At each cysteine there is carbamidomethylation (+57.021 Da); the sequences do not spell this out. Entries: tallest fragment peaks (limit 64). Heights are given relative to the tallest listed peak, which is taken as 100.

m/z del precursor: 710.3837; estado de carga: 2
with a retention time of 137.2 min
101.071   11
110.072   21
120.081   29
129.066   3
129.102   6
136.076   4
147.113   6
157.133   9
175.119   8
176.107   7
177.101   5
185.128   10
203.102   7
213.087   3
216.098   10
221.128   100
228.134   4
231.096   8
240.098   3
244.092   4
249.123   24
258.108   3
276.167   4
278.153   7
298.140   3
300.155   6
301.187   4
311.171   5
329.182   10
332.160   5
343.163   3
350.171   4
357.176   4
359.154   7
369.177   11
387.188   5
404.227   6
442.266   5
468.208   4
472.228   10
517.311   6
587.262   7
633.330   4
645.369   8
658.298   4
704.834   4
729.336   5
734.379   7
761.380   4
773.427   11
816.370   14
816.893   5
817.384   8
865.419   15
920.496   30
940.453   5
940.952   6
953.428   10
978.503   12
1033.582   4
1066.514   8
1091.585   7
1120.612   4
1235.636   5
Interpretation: NTLLIMTSNIGSR (good)
Modified residues: none
Molecular formula: C59H106N18O20S
Monoisotopic mass: 1418.7551 Da
Mass error: -1.6 ppm
Explained intensity: 15%
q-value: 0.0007
Neutral mass: 1418.753 Da
Identified fragments: 865.419 = y8, 978.503 = y9, 216.098 = b2, 329.182 = b3, 175.119 = y1, 1091.585 = y10, 734.379 = y7, 442.266 = b4, 311.171 = b3-H2O, 633.330 = y6, 301.187 = a3
Likely co-fragmented peptide: IADSIFQQIQTR (2+, m/z 710.38): 185.128 = b2, 276.167 = y2, 300.155 = b3, 387.188 = b4, 404.227 = y3, 517.311 = y4, 645.369 = y5, 773.427 = y6, 920.496 = y7, 1033.582 = y8, 1120.612 = y9, 1235.636 = y10

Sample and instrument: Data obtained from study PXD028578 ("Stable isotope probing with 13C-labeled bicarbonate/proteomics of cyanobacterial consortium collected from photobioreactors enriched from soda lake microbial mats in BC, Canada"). The sample: organism: cyanobacterial consortium (Candidatus Phormidium alkaliphilum with heterotrophic bacteria); material: cell pellet; treatment: 13C-bicarbonate (2% 13C); setting: stirred photobioreactor, 16:8 h light:dark. The protein sample was treated with trypsin for digestion. The instrument was Q Exactive, and the fragmentation method was HCD.